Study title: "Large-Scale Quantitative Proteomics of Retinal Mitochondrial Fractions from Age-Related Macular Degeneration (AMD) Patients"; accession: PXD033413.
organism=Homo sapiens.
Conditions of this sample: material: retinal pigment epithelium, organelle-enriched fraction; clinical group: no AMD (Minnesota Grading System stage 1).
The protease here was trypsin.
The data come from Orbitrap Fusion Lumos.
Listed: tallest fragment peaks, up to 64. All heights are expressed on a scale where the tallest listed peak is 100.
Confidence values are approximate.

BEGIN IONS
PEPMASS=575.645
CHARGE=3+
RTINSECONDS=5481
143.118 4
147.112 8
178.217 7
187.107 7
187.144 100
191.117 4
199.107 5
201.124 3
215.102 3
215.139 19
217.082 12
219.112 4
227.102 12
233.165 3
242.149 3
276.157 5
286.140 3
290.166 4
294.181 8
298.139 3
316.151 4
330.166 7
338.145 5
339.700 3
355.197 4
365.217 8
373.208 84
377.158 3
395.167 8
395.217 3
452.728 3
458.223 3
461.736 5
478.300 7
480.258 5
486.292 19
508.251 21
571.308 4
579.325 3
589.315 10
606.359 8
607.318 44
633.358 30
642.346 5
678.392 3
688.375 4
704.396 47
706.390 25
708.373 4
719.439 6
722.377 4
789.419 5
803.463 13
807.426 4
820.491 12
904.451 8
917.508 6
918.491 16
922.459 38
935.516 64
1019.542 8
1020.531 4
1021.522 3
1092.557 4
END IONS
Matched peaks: 147.112 (y1 +K), 276.157 (y2 +E), 373.208 (y3 +P), 187.107 (y3(2+)), 486.292 (y4 +L), 633.358 (y5 +F), 704.396 (y6 +A), 803.463 (y7 +V), 918.491 (y8 +D), 1019.542 (y9 +T), 338.145 (b3 +EAH), 395.167 (b4 +G), 508.251 (b5 +I), 607.318 (b6 +V), 706.390 (b7 +V), 807.426 (b8 +T), 922.459 (b9 +D), 461.736 (b9(2+)), 1021.522 (b10 +V), 1092.557 (b11 +A), 355.197 (y3-H2O), 377.158 (b4-H2O), 589.315 (b6-H2O), 688.375 (b7-H2O), 789.419 (b8-H2O), 395.217 (b8-H2O(2+)), 904.451 (b9-H2O), 452.728 (b9-H2O(2+)), 480.258 (a5), 579.325 (a6), 678.392 (a7), 191.117 (int(AF-CO)), 199.107 (int(PE-CO)), 201.124 (int(VT)), 215.102 (int(DV)), 217.082 (int(TD)), 219.112 (int(AF)), 227.102 (int(PE)), 286.140 (int(DVA)), 298.139 (int(VTD-H2O)), 316.151 (int(VTD))
Peptide candidates:
1) EAHGIVVTDVAFLPEK	high
Modified residues: none
Calculated monoisotopic mass: 1723.9145 Da
Explained intensity: 63%
Bonds covered: 13 of 15
Precursor neutral mass: 1723.913 Da
Residues the ladder does not order: E1-H3
Likely co-fragmented peptide: TLDTIQLAFK/2 at m/z 575.33, with 215.139 (b2), 294.181 (y2), 330.166 (b3), 365.217 (y3), 478.300 (y4), 606.359 (y5), 719.439 (y6), 820.491 (y7), 935.516 (y8)